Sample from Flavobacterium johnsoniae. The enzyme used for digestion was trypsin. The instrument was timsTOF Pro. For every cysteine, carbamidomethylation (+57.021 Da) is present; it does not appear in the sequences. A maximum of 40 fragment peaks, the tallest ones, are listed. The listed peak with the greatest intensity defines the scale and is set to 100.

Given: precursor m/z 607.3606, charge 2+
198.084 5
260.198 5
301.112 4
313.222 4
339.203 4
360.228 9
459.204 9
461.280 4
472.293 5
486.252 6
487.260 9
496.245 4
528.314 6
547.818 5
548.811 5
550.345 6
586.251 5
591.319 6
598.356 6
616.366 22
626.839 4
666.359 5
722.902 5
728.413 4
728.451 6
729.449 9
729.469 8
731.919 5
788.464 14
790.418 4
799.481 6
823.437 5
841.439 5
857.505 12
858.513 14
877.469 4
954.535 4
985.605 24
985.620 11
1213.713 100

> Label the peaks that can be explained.
260.198: y2 +IK, 857.505: y7, 985.605: y8 +K, 486.252: b4, 841.439: b7 +IQN, 954.535: b8 +L, 339.203: b3-18, 823.437: b7-18, 598.356: prec-18^2+, 1213.713: prec

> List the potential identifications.
DLKEIQNLIK [99%]